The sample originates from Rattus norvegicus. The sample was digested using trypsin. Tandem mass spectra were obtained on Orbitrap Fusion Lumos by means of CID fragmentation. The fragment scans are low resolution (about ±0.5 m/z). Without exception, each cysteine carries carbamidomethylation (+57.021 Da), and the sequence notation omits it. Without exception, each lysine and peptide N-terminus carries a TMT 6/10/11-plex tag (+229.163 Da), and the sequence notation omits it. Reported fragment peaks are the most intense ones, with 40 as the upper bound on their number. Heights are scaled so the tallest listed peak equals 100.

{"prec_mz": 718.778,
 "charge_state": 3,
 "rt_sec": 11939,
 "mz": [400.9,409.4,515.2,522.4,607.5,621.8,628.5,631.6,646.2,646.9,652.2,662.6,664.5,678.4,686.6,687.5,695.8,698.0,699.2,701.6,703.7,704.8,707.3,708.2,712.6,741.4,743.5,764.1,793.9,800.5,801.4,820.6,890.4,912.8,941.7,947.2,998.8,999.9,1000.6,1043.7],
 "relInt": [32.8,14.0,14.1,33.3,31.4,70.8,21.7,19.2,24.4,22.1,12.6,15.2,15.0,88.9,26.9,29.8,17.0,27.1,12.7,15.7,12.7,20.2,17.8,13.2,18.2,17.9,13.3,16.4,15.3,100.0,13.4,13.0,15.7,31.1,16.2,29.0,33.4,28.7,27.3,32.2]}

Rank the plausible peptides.
1. TIAIIAEGIPEALTRK, probable, 95%
2. TLAIIAEGIPEALTRK, unlikely, 5%

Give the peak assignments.
998.8 = b8 | 522.4 = y7++ | 1043.7 = y7 | 607.5 = y9++ | 912.8 = y15++ | 628.5 = b4 | 741.4 = b5 | 707.3 = y11++ | 764.1 = y12++ | 941.7 = b7 | 890.4 = b15++ | 409.4 = y5++ | 820.6 = y13++

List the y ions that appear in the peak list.
y5, y7, y9, y11, y12, y13 and y15.